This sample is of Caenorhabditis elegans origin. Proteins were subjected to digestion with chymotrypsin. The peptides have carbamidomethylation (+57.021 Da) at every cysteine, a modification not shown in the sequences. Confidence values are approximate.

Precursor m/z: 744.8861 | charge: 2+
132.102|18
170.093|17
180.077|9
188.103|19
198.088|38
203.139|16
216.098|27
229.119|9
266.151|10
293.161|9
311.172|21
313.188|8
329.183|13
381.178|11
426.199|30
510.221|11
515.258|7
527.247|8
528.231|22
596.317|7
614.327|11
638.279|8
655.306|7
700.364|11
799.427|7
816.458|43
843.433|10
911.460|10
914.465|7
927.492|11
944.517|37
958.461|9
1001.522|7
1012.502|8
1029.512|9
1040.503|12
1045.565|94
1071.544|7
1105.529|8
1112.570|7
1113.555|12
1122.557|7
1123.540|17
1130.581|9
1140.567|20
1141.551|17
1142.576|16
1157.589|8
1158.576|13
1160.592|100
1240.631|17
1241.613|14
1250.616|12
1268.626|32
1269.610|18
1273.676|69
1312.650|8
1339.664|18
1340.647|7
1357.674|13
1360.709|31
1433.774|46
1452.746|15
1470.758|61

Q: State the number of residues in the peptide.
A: The peptide has 13 residues.

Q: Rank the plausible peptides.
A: QSLDTQVRETQAL
Certainty: almost certain, 99%

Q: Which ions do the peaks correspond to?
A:
y1: 132.102
a2: 188.103
b2-H2O: 198.088
y2: 203.139
b2: 216.098
internal LD: 229.119
b3-H2O: 311.172
y3-H2O: 313.188
b3: 329.183
b4-H2O: 426.199
internal RETQ: 515.258
b5-H2O: 527.247
b5-NH3: 528.231
b6-H2O: 655.306
y6-NH3: 700.364
y7-NH3: 799.427
y7: 816.458
b8-NH3: 911.460
y8-NH3: 927.492
y8: 944.517
b9-NH3: 1040.503
y9: 1045.565
a10: 1130.581
b10-H2O: 1140.567
b10-NH3: 1141.551
y10-H2O: 1142.576
b10: 1158.576
y10: 1160.592
b11-H2O: 1268.626
b11-NH3: 1269.610
y11: 1273.676
b12-H2O: 1339.664
b12-NH3: 1340.647
b12: 1357.674
y12: 1360.709

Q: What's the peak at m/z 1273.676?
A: For m/z 1273.676, the assignment is y11: the last 11 residues (LDTQVRETQAL), charge 1+.

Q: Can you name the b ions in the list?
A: b2, b3, b10 and b12.

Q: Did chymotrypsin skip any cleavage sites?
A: After L3; 1 in total.

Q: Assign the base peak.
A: m/z 1160.592 is identified as y10, representing the last 10 residues (DTQVRETQAL), charge 1+.